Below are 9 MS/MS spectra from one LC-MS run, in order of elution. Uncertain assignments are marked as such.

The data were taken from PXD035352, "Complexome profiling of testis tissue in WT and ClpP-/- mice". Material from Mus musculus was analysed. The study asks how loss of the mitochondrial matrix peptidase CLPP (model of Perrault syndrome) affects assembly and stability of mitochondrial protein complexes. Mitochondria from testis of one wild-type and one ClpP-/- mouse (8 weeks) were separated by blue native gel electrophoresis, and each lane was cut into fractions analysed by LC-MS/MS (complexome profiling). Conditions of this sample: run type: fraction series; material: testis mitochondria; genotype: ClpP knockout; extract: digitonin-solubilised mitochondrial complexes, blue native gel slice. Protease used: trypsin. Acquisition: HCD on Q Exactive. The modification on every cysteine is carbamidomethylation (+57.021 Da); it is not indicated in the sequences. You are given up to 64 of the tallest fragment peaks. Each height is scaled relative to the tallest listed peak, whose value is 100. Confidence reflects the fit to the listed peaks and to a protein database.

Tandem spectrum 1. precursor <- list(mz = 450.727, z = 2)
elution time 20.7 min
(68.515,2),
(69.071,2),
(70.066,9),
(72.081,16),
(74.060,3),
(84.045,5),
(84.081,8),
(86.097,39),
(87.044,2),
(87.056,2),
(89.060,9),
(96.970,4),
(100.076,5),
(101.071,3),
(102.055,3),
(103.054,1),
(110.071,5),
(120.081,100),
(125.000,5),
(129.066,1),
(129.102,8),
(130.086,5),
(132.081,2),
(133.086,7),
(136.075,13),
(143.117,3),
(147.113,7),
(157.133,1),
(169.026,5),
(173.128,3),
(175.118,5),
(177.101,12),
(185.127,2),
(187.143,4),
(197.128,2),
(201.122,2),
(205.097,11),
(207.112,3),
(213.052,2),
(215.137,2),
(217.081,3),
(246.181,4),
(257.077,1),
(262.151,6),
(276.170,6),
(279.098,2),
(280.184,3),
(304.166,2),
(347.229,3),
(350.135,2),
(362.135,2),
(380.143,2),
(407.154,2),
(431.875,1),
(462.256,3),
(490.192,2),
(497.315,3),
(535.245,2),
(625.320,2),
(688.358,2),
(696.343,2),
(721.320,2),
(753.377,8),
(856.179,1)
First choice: FGAYDTVK
Match confidence: 98%
Elemental formula: C42H61N9O13
Bonds covered: 7 of 7
Fragment assignments:
(68.515,2) n/a,
(69.071,2) n/a,
(70.066,9) n/a,
(72.081,16) Imm-V,
(74.060,3) Imm-T,
(84.045,5) n/a,
(84.081,8) Imm-K-NH3,
(86.097,39) n/a,
(87.044,2) n/a,
(87.056,2) n/a,
(89.060,9) n/a,
(96.970,4) n/a,
(100.076,5) n/a,
(101.071,3) int GA-CO,
(102.055,3) n/a,
(103.054,1) n/a,
(110.071,5) n/a,
(120.081,100) Imm-F,
(125.000,5) n/a,
(129.066,1) int GA,
(129.102,8) y1-H2O,
(130.086,5) y1-NH3,
(132.081,2) n/a,
(133.086,7) n/a,
(136.075,13) Imm-Y,
(143.117,3) n/a,
(147.113,7) y1,
(157.133,1) n/a,
(169.026,5) n/a,
(173.128,3) int TV-CO,
(175.118,5) n/a,
(177.101,12) a2,
(185.127,2) n/a,
(187.143,4) n/a,
(197.128,2) n/a,
(201.122,2) int TV,
(205.097,11) b2,
(207.112,3) n/a,
(213.052,2) n/a,
(215.137,2) n/a,
(217.081,3) int DT,
(246.181,4) y2,
(257.077,1) n/a,
(262.151,6) n/a,
(276.170,6) n/a,
(279.098,2) int YD,
(280.184,3) n/a,
(304.166,2) n/a,
(347.229,3) y3,
(350.135,2) int AYD,
(362.135,2) int YDT-H2O,
(380.143,2) int YDT,
(407.154,2) int GAYD,
(431.875,1) n/a,
(462.256,3) y4,
(490.192,2) n/a,
(497.315,3) n/a,
(535.245,2) n/a,
(625.320,2) y5,
(688.358,2) n/a,
(696.343,2) n/a,
(721.320,2) n/a,
(753.377,8) y7,
(856.179,1) n/a

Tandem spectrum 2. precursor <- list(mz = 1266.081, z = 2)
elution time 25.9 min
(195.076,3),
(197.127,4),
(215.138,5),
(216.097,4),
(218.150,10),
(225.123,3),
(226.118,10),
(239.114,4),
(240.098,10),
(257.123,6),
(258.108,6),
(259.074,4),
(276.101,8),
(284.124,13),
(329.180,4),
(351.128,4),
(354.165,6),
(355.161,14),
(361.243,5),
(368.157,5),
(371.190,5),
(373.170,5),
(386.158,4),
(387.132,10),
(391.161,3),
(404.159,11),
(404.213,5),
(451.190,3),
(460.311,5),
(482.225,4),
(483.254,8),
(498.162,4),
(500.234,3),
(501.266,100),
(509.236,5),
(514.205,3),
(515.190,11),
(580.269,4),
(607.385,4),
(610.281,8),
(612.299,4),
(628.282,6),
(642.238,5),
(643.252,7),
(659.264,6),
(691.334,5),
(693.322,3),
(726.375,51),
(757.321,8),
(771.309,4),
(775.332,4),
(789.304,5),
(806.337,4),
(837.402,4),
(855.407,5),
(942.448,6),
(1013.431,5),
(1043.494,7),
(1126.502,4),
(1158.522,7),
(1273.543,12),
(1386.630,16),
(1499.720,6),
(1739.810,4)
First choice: ELEQQM(+15.99)QQILDDTSEPQPGEAK isolated at M+1
Match confidence: 99%
Elemental formula: C104H168N28O43S
Bonds covered: 14 of 21
Fragment assignments:
(195.076,3) n/a,
(197.127,4) n/a,
(215.138,5) a2,
(216.097,4) n/a,
(218.150,10) y2,
(225.123,3) b2-H2O,
(226.118,10) int PQ,
(239.114,4) n/a,
(240.098,10) int EQ-H2O,
(257.123,6) int QQ,
(258.108,6) int EQ,
(259.074,4) n/a,
(276.101,8) int QM(+15.99),
(284.124,13) int PGE,
(329.180,4) y3-H2O,
(351.128,4) n/a,
(354.165,6) b3-H2O,
(355.161,14) int EPQ,
(361.243,5) n/a,
(368.157,5) n/a,
(371.190,5) int LEQ,
(373.170,5) n/a,
(386.158,4) n/a,
(387.132,10) n/a,
(391.161,3) n/a,
(404.159,11) int QQM(+15.99),
(404.213,5) y4,
(451.190,3) n/a,
(460.311,5) n/a,
(482.225,4) b4-H2O,
(483.254,8) y5-H2O,
(498.162,4) n/a,
(500.234,3) b4,
(501.266,100) y5,
(509.236,5) int PQPGE,
(514.205,3) n/a,
(515.190,11) n/a,
(580.269,4) int PQPGEA,
(607.385,4) n/a,
(610.281,8) b5-H2O,
(612.299,4) y6-NH3,
(628.282,6) b5,
(642.238,5) n/a,
(643.252,7) n/a,
(659.264,6) n/a,
(691.334,5) n/a,
(693.322,3) n/a,
(726.375,51) y7,
(757.321,8) b6-H2O,
(771.309,4) n/a,
(775.332,4) b6,
(789.304,5) n/a,
(806.337,4) n/a,
(837.402,4) y8-H2O,
(855.407,5) y8,
(942.448,6) y9,
(1013.431,5) b8-H2O,
(1043.494,7) y10,
(1126.502,4) b9-H2O,
(1158.522,7) y11,
(1273.543,12) y12,
(1386.630,16) y13,
(1499.720,6) y14,
(1739.810,4) n/a

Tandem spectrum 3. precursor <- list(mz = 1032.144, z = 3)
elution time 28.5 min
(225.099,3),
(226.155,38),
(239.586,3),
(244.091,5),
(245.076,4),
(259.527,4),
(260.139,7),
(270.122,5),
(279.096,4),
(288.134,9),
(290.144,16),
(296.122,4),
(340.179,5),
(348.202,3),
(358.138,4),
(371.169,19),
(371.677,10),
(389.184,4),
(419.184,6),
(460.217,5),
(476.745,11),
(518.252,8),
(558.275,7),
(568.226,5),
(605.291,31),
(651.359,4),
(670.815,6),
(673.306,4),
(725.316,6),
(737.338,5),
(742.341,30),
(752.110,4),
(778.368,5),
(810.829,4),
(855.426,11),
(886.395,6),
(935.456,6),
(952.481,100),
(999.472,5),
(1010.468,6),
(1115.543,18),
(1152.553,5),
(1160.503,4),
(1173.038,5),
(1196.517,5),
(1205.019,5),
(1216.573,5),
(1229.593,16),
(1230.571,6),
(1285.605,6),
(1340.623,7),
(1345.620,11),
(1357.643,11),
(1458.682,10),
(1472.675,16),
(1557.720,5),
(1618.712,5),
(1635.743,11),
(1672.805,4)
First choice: WTTAPKPTM(+15.99)ADELYDQNYPIHSVEDR isolated at M+1
Match confidence: 98%
Elemental formula: C136H201N35O46S
Bonds covered: 18 of 25
Fragment assignments:
(225.099,3) int HS,
(226.155,38) int PK,
(239.586,3) n/a,
(244.091,5) int DQ,
(245.076,4) int DE,
(259.527,4) n/a,
(260.139,7) a2,
(270.122,5) b2-H2O,
(279.096,4) int YD,
(288.134,9) b2,
(290.144,16) y2,
(296.122,4) n/a,
(340.179,5) n/a,
(348.202,3) int PIH,
(358.138,4) n/a,
(371.169,19) b3-H2O,
(371.677,10) y6++,
(389.184,4) b3,
(419.184,6) y3,
(460.217,5) b4,
(476.745,11) y8++,
(518.252,8) y4,
(558.275,7) y9++,
(568.226,5) n/a,
(605.291,31) y5,
(651.359,4) n/a,
(670.815,6) y11-NH3++,
(673.306,4) b12++,
(725.316,6) y6-NH3,
(737.338,5) n/a,
(742.341,30) y6,
(752.110,4) n/a,
(778.368,5) n/a,
(810.829,4) n/a,
(855.426,11) y7,
(886.395,6) n/a,
(935.456,6) y8-NH3,
(952.481,100) y8,
(999.472,5) n/a,
(1010.468,6) n/a,
(1115.543,18) y9,
(1152.553,5) n/a,
(1160.503,4) n/a,
(1173.038,5) y20-CH4SO++,
(1196.517,5) y20-NH3++,
(1205.019,5) y20++,
(1216.573,5) b11,
(1229.593,16) y10,
(1230.571,6) n/a,
(1285.605,6) n/a,
(1340.623,7) y11-NH3,
(1345.620,11) b12,
(1357.643,11) y11,
(1458.682,10) b13,
(1472.675,16) y12,
(1557.720,5) n/a,
(1618.712,5) y13-NH3,
(1635.743,11) y13,
(1672.805,4) n/a

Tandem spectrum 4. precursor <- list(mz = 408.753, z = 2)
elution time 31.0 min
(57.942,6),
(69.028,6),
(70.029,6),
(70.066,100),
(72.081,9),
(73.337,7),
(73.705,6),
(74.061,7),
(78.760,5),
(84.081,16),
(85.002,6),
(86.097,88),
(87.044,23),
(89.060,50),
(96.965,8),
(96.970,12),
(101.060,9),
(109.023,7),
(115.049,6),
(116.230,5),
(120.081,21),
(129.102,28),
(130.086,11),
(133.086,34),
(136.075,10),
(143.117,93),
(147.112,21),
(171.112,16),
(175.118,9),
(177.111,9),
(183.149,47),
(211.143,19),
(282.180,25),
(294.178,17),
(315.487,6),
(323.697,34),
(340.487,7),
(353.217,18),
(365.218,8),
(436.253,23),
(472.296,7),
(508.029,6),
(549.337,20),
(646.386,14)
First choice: GLPLAAFK
Match confidence: 99%
Elemental formula: C40H65N9O9
Bonds covered: 6 of 7
Fragment assignments:
(57.942,6) n/a,
(69.028,6) n/a,
(70.029,6) n/a,
(70.066,100) Imm-P,
(72.081,9) n/a,
(73.337,7) n/a,
(73.705,6) n/a,
(74.061,7) n/a,
(78.760,5) n/a,
(84.081,16) Imm-K-NH3,
(85.002,6) n/a,
(86.097,88) Imm-L/I,
(87.044,23) n/a,
(89.060,50) n/a,
(96.965,8) n/a,
(96.970,12) n/a,
(101.060,9) n/a,
(109.023,7) n/a,
(115.049,6) n/a,
(116.230,5) n/a,
(120.081,21) Imm-F,
(129.102,28) y1-H2O,
(130.086,11) y1-NH3,
(133.086,34) n/a,
(136.075,10) n/a,
(143.117,93) a2,
(147.112,21) y1,
(171.112,16) b2,
(175.118,9) n/a,
(177.111,9) n/a,
(183.149,47) int LP-CO,
(211.143,19) int LP,
(282.180,25) int PLA,
(294.178,17) y2,
(315.487,6) n/a,
(323.697,34) y6++,
(340.487,7) n/a,
(353.217,18) int PLAA,
(365.218,8) y3,
(436.253,23) y4,
(472.296,7) n/a,
(508.029,6) n/a,
(549.337,20) y5,
(646.386,14) y6

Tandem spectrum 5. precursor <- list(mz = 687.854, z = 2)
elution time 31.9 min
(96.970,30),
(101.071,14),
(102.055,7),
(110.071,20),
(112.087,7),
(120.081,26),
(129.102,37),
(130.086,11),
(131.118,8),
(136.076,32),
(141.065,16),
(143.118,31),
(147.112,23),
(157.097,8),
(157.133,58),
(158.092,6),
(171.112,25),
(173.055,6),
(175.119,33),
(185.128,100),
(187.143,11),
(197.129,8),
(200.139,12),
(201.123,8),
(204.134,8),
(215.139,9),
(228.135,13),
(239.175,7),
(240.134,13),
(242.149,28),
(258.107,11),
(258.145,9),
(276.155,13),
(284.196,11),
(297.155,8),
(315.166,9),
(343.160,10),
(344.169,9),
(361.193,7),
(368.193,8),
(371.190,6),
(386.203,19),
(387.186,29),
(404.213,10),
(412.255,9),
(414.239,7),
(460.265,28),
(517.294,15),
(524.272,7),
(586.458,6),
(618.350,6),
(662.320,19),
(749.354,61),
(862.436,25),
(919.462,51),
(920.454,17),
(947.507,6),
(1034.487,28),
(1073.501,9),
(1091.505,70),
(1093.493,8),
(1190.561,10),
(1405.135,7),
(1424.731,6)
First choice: LAVGN(+0.98)GLSSDVWR
Match confidence: 99%
Elemental formula: C60H95N17O20
Bonds covered: 10 of 12
Fragment assignments:
(96.970,30) n/a,
(101.071,14) n/a,
(102.055,7) n/a,
(110.071,20) n/a,
(112.087,7) Imm-R-NH3,
(120.081,26) n/a,
(129.102,37) int VG-CO,
(130.086,11) n/a,
(131.118,8) n/a,
(136.076,32) n/a,
(141.065,16) n/a,
(143.118,31) int AV-CO,
(147.112,23) n/a,
(157.097,8) int VG,
(157.133,58) a2,
(158.092,6) y1-NH3,
(171.112,25) int AV,
(173.055,6) int GN(+0.98),
(175.119,33) y1,
(185.128,100) b2,
(187.143,11) n/a,
(197.129,8) n/a,
(200.139,12) n/a,
(201.123,8) int LS,
(204.134,8) n/a,
(215.139,9) n/a,
(228.135,13) int AVG,
(239.175,7) n/a,
(240.134,13) int GLS-H2O,
(242.149,28) n/a,
(258.107,11) n/a,
(258.145,9) int GLS,
(276.155,13) n/a,
(284.196,11) b3,
(297.155,8) n/a,
(315.166,9) n/a,
(343.160,10) int AVGN(+0.98),
(344.169,9) y2-NH3,
(361.193,7) y2,
(368.193,8) n/a,
(371.190,6) n/a,
(386.203,19) n/a,
(387.186,29) n/a,
(404.213,10) n/a,
(412.255,9) n/a,
(414.239,7) n/a,
(460.265,28) y3,
(517.294,15) n/a,
(524.272,7) n/a,
(586.458,6) n/a,
(618.350,6) n/a,
(662.320,19) y5,
(749.354,61) y6,
(862.436,25) y7,
(919.462,51) y8,
(920.454,17) n/a,
(947.507,6) n/a,
(1034.487,28) y9,
(1073.501,9) y10-H2O,
(1091.505,70) y10,
(1093.493,8) n/a,
(1190.561,10) y11,
(1405.135,7) n/a,
(1424.731,6) n/a

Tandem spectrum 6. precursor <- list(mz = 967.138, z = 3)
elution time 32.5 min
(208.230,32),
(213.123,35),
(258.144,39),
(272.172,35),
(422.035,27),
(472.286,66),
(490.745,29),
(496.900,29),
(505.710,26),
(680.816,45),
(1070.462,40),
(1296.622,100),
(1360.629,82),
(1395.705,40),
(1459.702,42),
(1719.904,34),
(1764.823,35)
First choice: SAVSGPAEYLQHSIVPTM(+15.99)HYQDSLPR
Match confidence: 60%
Fragment assignments:
(208.230,32) n/a,
(213.123,35) n/a,
(258.144,39) b3,
(272.172,35) y2,
(422.035,27) n/a,
(472.286,66) y4,
(490.745,29) n/a,
(496.900,29) n/a,
(505.710,26) n/a,
(680.816,45) y11++,
(1070.462,40) n/a,
(1296.622,100) y11-CH4SO,
(1360.629,82) y11,
(1395.705,40) y12-CH4SO,
(1459.702,42) y12,
(1719.904,34) n/a,
(1764.823,35) n/a

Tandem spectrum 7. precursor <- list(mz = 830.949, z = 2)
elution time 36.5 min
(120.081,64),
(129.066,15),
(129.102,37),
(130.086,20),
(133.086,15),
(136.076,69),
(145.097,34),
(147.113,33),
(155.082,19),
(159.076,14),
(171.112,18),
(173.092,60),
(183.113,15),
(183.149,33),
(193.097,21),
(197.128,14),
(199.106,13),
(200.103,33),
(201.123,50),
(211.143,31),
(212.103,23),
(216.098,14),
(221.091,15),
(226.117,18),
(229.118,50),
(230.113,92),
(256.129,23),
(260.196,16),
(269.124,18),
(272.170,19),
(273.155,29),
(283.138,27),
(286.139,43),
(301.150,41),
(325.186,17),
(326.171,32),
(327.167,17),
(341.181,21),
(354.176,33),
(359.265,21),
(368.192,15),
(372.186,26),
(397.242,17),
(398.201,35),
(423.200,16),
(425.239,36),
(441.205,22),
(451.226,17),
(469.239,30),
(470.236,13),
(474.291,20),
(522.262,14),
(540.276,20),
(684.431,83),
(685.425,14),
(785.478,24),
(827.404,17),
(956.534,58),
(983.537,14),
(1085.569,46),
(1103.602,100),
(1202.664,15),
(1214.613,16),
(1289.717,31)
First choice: TAGAASVFGNTPLDVIK
Match confidence: 99%
Elemental formula: C74H121N19O24
Bonds covered: 13 of 16
Fragment assignments:
(120.081,64) Imm-F,
(129.066,15) int AG,
(129.102,37) y1-H2O,
(130.086,20) y1-NH3,
(133.086,15) n/a,
(136.076,69) n/a,
(145.097,34) a2,
(147.113,33) y1,
(155.082,19) b2-H2O,
(159.076,14) int AS,
(171.112,18) int TP-CO,
(173.092,60) b2,
(183.113,15) n/a,
(183.149,33) int PL-CO,
(193.097,21) n/a,
(197.128,14) n/a,
(199.106,13) int TP,
(200.103,33) int AGA,
(201.123,50) int LD-CO,
(211.143,31) int PL,
(212.103,23) b3-H2O,
(216.098,14) int NT,
(221.091,15) n/a,
(226.117,18) n/a,
(229.118,50) int LD,
(230.113,92) b3,
(256.129,23) n/a,
(260.196,16) y2,
(269.124,18) n/a,
(272.170,19) n/a,
(273.155,29) a4,
(283.138,27) b4-H2O,
(286.139,43) n/a,
(301.150,41) b4,
(325.186,17) n/a,
(326.171,32) int PLD,
(327.167,17) n/a,
(341.181,21) n/a,
(354.176,33) b5-H2O,
(359.265,21) y3,
(368.192,15) n/a,
(372.186,26) b5,
(397.242,17) n/a,
(398.201,35) n/a,
(423.200,16) n/a,
(425.239,36) int PLDV,
(441.205,22) b6-H2O,
(451.226,17) n/a,
(469.239,30) n/a,
(470.236,13) n/a,
(474.291,20) y4,
(522.262,14) n/a,
(540.276,20) b7-H2O,
(684.431,83) y6,
(685.425,14) n/a,
(785.478,24) y7,
(827.404,17) n/a,
(956.534,58) y9,
(983.537,14) n/a,
(1085.569,46) n/a,
(1103.602,100) y10,
(1202.664,15) y11,
(1214.613,16) n/a,
(1289.717,31) y12

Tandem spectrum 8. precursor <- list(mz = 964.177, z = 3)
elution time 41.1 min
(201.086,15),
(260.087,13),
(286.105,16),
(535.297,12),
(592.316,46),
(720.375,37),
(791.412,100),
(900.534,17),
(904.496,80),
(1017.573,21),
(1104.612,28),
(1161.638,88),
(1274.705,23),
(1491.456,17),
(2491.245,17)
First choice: VKN(+0.98)GSGLDWATAETLALGSLLAQGFNVR isolated at M+1
Match confidence: 70%
Not ruled out: VKNGSGLDWATAETLALGSLLAQGFNVR isolated at M+2 (prob. 20%)
The extra dalton could be deamidation or an isotope peak.
Fragment assignments (top candidate):
(201.086,15) int AE,
(260.087,13) int N(+0.98)GS,
(286.105,16) n/a,
(535.297,12) y4,
(592.316,46) y5,
(720.375,37) y6,
(791.412,100) y7,
(900.534,17) n/a,
(904.496,80) y8,
(1017.573,21) y9,
(1104.612,28) y10,
(1161.638,88) y11,
(1274.705,23) y12,
(1491.456,17) n/a,
(2491.245,17) n/a

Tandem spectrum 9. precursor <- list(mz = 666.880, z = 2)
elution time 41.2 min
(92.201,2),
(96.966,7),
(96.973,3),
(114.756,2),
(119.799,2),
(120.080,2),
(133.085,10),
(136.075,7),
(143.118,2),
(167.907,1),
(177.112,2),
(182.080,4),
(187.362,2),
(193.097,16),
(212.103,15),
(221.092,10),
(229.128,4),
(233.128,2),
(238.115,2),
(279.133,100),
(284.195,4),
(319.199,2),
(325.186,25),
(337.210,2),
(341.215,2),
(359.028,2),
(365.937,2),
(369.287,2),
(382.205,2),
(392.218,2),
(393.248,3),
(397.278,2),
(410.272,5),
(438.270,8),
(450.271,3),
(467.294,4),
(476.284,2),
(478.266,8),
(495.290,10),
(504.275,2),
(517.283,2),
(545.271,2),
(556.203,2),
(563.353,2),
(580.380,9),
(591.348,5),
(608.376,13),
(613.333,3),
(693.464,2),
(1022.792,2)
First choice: GYIPNLLGIIPY
Match confidence: 60%
Fragment assignments:
(92.201,2) n/a,
(96.966,7) n/a,
(96.973,3) n/a,
(114.756,2) n/a,
(119.799,2) n/a,
(120.080,2) n/a,
(133.085,10) n/a,
(136.075,7) Imm-Y,
(143.118,2) n/a,
(167.907,1) n/a,
(177.112,2) n/a,
(182.080,4) y1,
(187.362,2) n/a,
(193.097,16) a2,
(212.103,15) int PN,
(221.092,10) b2,
(229.128,4) n/a,
(233.128,2) n/a,
(238.115,2) n/a,
(279.133,100) y2,
(284.195,4) int LLG,
(319.199,2) n/a,
(325.186,25) int IPN,
(337.210,2) n/a,
(341.215,2) n/a,
(359.028,2) n/a,
(365.937,2) n/a,
(369.287,2) n/a,
(382.205,2) n/a,
(392.218,2) y3,
(393.248,3) n/a,
(397.278,2) int LLGI,
(410.272,5) n/a,
(438.270,8) int IPNL,
(450.271,3) n/a,
(467.294,4) n/a,
(476.284,2) n/a,
(478.266,8) n/a,
(495.290,10) int PNLLG,
(504.275,2) n/a,
(517.283,2) n/a,
(545.271,2) b5,
(556.203,2) n/a,
(563.353,2) n/a,
(580.380,9) n/a,
(591.348,5) n/a,
(608.376,13) int PNLLGI,
(613.333,3) n/a,
(693.464,2) n/a,
(1022.792,2) n/a